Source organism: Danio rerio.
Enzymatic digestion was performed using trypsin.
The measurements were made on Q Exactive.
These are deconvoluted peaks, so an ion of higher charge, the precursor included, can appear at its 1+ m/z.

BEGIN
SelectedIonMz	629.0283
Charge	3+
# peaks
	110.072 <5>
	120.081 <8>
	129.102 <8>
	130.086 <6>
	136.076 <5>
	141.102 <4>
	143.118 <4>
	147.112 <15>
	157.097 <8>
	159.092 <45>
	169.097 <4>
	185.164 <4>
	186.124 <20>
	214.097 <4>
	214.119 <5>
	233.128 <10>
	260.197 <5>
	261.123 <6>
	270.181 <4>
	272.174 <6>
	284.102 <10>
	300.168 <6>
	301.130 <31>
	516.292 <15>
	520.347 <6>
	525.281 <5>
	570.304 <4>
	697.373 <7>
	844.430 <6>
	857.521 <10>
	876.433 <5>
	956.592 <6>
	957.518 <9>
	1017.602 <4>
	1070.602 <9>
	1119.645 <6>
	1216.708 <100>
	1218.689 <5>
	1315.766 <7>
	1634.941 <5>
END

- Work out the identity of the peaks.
  y1 +K 147.11, y2 +I 260.20, y4 +FL 520.35, y7 +SHI 857.52, y8 +V 956.59, y9 +Y 1119.65, y10 +P 1216.71, y11 +V 1315.77, b2 +VG 157.10, b3 +L 270.18, b5 +WN 570.30, y1-17 130.09, a2 129.10, int(NV-28) 186.12, int(NV) 214.12, int(PY-28) 233.13, int(PY) 261.12, int(LW-28) 272.17, int(LW) 300.17, int(WN) 301.13, imm(H) 110.07, imm(F) 120.08, imm(Y) 136.08, imm(W) 159.09

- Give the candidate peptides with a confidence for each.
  {"VGLWNVPYVSHIFLIK": 0.99}

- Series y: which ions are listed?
  y1, y2, y4, y7, y8, y9, y10 and y11.

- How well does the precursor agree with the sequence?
  Computed m/z 629.0293, giving -1.6 ppm error.

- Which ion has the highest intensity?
  m/z 1216.708 is due to y10, that is, the last 10 residues (PYVSHIFLIK), charge 1+.

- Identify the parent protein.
  Procollagen-lysine,2-oxoglutarate 5-dioxygenase 1 (plod1a, A8WIN7), residues 446 to 461.